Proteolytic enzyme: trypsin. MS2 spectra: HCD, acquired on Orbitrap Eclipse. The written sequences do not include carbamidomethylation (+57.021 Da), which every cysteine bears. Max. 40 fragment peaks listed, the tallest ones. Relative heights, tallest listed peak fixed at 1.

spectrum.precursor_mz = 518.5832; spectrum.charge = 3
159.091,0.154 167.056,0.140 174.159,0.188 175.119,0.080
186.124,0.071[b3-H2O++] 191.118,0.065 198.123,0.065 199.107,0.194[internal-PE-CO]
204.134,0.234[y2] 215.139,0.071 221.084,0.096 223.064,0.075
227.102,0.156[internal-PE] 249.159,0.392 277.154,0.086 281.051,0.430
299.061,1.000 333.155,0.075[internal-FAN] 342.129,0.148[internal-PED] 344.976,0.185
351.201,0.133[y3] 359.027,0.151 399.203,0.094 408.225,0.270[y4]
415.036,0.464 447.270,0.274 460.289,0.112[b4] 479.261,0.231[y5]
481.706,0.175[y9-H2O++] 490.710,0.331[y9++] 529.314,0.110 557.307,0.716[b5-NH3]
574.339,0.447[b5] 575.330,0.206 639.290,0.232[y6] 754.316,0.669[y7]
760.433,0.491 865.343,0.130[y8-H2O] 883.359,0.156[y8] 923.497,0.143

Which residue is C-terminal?
Lysine, K.

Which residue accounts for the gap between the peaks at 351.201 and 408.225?
The residue matching the gap of 57.024 is glycine (G), residue mass 57.021.

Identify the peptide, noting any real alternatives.
- KIFANPEDCAGFGK (99%)

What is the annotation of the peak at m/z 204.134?
m/z 204.134, ion y2, the last 2 residues (GK), charge 1+.

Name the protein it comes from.
Microsomal glutathione S-transferase 1 (H671_8g19410, A0A061HWY0), residues 133 to 146 (not unique: other genes encoding it, 1).

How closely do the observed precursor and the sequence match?
Taking 518.5854 as the calculated m/z, the error equals -4.3 ppm.

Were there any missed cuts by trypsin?
No cut occurred after K1, so the count is 1.